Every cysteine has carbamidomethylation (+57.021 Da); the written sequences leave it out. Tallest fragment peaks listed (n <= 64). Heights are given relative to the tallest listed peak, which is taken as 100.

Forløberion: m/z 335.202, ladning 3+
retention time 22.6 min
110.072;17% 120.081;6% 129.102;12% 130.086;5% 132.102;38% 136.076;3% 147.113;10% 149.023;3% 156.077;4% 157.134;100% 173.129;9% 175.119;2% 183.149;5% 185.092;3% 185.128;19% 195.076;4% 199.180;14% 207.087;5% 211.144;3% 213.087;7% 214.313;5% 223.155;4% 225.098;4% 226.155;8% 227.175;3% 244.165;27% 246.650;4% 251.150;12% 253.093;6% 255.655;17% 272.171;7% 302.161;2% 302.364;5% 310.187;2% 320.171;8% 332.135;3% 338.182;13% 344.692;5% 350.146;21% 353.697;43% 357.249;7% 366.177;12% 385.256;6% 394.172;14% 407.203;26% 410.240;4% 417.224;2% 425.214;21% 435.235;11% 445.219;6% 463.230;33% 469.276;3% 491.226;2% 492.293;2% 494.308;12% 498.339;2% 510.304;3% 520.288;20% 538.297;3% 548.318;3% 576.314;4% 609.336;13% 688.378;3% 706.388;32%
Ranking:
* AILPDHLPK | confident
Modified residues: none
Theoretical neutral mass: 1002.5862 Da
Explained intensity: 63%
Measured neutral mass: 1002.584 Da
Assignments: y1 at 147.113 | y2 at 244.165 | y3 at 357.249 | y4 at 494.308 | y5 at 609.336 | y6 at 706.388 | y6(2+) at 353.697 | y7(2+) at 410.240 | b2 at 185.128 | y1-H2O at 129.102 | y1-NH3 at 130.086 | y2-H2O at 226.155 | y6-H2O at 688.378 | y6-H2O(2+) at 344.692 | a2 at 157.134 | int LP-CO at 183.149 | int PD-CO at 185.092 | int IL-CO at 199.180 | int LP at 211.144 | int PD at 213.087 | int HL-CO at 223.155 | int DH-CO at 225.098 | int IL at 227.175 | int HL at 251.150 | int DH at 253.093 | int PDH at 350.146 | int DHL at 366.177 | int LPDH at 463.230 | imm(H) at 110.072

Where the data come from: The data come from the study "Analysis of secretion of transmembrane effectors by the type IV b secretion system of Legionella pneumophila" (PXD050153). The biological source of the sample is Legionella pneumophila. Proteins were cut into peptides with trypsin. Setup: Q Exactive, HCD.